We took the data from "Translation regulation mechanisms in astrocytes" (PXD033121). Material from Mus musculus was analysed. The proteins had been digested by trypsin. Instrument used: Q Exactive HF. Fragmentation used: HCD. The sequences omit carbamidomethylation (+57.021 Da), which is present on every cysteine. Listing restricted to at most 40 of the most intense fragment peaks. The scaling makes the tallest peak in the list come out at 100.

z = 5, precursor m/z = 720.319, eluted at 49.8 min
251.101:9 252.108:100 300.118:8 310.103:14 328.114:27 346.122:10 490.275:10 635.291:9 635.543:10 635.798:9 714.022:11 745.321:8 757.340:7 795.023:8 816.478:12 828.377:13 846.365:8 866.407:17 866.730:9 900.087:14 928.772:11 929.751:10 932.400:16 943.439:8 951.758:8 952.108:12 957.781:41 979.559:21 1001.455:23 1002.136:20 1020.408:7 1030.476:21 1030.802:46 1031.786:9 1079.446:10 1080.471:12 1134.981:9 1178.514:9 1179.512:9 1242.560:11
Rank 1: [Acetyl]-DSTYSMSSTLTLTKDEYERHNSYTCEATHK
Chance of being right: 30%
Also possible: nothing close
Observed mass: 3596.559 Da
Annotation:
ion	m/z
y6	745.321
y7	846.365
y18(2+)	1134.981
y20(3+)	828.377
y23(3+)	928.772
y24(3+)	957.781
y25(3+)	1001.455
y26(3+)	1030.476
b3	346.122
b24(3+)	951.758
y9-NH3	1079.446
b3-H2O	328.114
b21-H2O(2+)	1242.560